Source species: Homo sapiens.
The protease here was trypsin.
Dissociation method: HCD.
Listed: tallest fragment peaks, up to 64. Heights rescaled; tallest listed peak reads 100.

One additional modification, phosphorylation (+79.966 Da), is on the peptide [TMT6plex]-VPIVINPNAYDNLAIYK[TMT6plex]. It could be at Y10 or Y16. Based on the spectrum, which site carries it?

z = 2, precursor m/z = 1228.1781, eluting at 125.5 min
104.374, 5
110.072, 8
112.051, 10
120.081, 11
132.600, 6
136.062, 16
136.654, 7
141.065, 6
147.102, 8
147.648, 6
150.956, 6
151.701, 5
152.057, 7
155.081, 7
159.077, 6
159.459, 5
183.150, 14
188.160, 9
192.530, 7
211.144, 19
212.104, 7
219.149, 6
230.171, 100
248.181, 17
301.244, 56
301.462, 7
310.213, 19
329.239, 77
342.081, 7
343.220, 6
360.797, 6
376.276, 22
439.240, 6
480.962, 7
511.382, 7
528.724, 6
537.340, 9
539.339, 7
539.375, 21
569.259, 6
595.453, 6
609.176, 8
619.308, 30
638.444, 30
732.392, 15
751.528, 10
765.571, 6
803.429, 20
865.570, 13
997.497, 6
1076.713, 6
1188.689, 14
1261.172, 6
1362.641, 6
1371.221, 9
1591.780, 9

y2+ at 619.308, y3+ at 732.392 and y4+ at 803.429 will fit Y16 but will not fit Y10. The site is Y16: [TMT6plex]-VPIVINPNAYDNLAIY[Phospho]K[TMT6plex].

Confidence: 0.99
Marked peaks: 183.150 [int PI-CO] | 211.144 [int PI] | 212.104 [int NP] | 230.171 [intact tag] | 301.244 [a1+] | 310.213 [int PIV] | 329.239 [b1+] | 376.276 [y1+] | 511.382 [a3+] | 537.340 [int PIVIN] | 539.375 [b3+] | 619.308 [y2+] | 638.444 [b4+] | 732.392 [y3+] | 751.528 [b5+] | 803.429 [y4+] | 865.570 [b6+]